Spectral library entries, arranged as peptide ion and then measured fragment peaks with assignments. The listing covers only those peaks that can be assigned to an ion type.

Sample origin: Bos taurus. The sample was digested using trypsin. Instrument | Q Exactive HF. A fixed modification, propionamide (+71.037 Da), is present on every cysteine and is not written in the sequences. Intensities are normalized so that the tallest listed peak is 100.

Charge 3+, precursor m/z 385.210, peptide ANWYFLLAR
86.097 100 imm. L/I
120.081 64 imm. F
159.091 29 imm. W
169.061 10 b2-NH3
175.118 28 y1
186.087 13 b2
229.130 14 y2-NH3
246.156 27 y2
359.238 67 y3
372.164 19 b3
472.320 27 y4
Posterior probability: 0.99